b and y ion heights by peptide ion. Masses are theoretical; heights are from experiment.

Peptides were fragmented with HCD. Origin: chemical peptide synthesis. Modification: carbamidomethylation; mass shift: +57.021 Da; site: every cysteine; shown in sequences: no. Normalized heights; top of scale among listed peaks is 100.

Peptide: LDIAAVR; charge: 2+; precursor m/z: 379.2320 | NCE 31
(175.1190,33) y1
(208.6344,1) y4^2+
(229.1183,45) b2
(265.1765,6) y5^2+
(274.1874,6) y2
(322.6899,1) y6^2+
(342.2024,6) b3
(345.2245,40) y3
(413.2395,1) b4
(416.2616,96) y4
(529.3456,100) y5
(583.3450,1) b6
(644.3726,86) y6

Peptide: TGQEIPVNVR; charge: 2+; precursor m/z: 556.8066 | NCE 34
(159.0764,7) b2
(175.1190,70) y1
(274.1874,2) y2
(287.1350,12) b3
(292.6794,4) y5^2+
(388.2303,3) y3
(416.1776,17) b4
(487.2987,2) y4
(529.2617,2) b5
(584.3515,100) y5
(697.4355,22) y6
(826.4781,22) y7
(839.4258,1) b8
(954.5367,2) y8
(1011.5582,2) y9

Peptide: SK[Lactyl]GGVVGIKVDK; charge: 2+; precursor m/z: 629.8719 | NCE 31
(147.1128,40) y1
(262.1397,22) y2
(288.1554,83) b2
(345.1768,19) b3
(361.2082,21) y3
(402.1983,8) b4
(486.2979,6) y10^2+
(489.3031,27) y4
(499.3057,2) b10^2+
(501.2667,21) b5
(586.3559,17) y11^2+
(600.3351,1) b6
(602.3872,3) y5
(657.3566,3) b7
(659.4086,32) y6
(758.4771,42) y7
(770.4407,1) b8
(857.5455,5) y8
(914.5670,13) y9
(971.5884,100) y10
(997.6041,2) b10
(1112.6310,2) b11

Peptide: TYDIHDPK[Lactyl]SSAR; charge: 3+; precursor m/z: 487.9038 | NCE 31
(175.1190,100) y1
(246.1561,9) y2
(265.1183,3) b2
(333.1881,1) y3
(359.1981,9) y6^2+
(380.1452,2) b3
(416.7116,2) y7^2+
(420.2201,6) y4
(421.6876,1) b7^2+
(485.2411,24) y8^2+
(541.7831,7) y9^2+
(599.2966,16) y10^2+
(620.3362,2) y5
(644.2962,1) b11^2+
(680.8282,5) y11^2+
(717.3890,25) y6
(745.3151,3) b6
(832.4159,12) y7
(969.4749,3) y8

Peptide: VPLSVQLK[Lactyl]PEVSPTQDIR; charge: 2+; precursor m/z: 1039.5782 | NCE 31
(175.1190,39) y1
(197.1284,20) b2
(288.2030,21) y2
(310.2125,7) b3
(397.2445,16) b4
(403.2299,25) y3
(496.3130,11) b5
(531.2885,1) y4
(571.2960,6) y10^2+
(624.3715,17) b6
(727.8961,1) y12^2+
(729.3890,13) y6
(737.4556,18) b7
(816.4210,23) y7
(841.4596,1) y14^2+
(915.4894,4) y8
(937.5717,24) b8
(952.5224,1) b17^2+
(990.0440,2) y17^2+
(1034.6245,1) b9
(1044.5320,1) y9
(1141.5848,100) y10
(1163.6670,1) b10
(1262.7355,2) b11
(1341.7009,24) y11
(1349.7675,1) b12
(1454.7849,14) y12
(1681.9119,1) y14
(1768.9440,3) y15
(1790.9535,1) b16
(1882.0281,1) y16
(1904.0375,1) b17